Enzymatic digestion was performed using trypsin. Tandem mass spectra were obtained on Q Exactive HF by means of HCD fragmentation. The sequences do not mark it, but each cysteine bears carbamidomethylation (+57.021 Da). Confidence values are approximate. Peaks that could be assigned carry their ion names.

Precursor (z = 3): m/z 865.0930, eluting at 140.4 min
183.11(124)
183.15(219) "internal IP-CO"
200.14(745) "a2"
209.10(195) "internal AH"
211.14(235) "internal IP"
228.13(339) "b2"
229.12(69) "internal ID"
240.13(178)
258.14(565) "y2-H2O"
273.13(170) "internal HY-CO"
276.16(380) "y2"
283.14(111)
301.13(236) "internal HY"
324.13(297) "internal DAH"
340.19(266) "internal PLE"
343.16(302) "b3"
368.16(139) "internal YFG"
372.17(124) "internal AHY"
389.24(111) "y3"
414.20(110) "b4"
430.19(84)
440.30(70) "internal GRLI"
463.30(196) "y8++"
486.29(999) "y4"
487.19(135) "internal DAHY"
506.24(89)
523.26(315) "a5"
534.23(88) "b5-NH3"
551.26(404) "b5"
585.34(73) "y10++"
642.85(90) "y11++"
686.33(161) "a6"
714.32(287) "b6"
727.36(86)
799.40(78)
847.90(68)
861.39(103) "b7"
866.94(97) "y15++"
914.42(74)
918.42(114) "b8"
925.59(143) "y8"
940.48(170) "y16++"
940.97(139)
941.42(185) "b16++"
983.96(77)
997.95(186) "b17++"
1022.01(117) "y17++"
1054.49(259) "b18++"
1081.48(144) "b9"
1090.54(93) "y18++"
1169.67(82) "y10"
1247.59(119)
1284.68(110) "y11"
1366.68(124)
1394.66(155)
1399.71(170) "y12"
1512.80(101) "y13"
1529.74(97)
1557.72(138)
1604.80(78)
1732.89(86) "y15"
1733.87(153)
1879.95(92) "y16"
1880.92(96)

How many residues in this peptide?
A total of 22 residues.

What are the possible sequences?
NIDAHYFGYLDDEDGRLIPLEK
Confidence: very high, 99%
Alternatives: none close

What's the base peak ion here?
At m/z 486.29: y4, corresponding to the last 4 residues (PLEK), charge 1+.

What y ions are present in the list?
y2, y3, y4, y8, y10, y11, y12, y13, y15, y16, y17 and y18.

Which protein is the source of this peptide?
Protein isy-1 (isy-1, Q20716, Caenorhabditis elegans), residues 156 to 177.

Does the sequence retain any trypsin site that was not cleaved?
1 left uncut: after R16.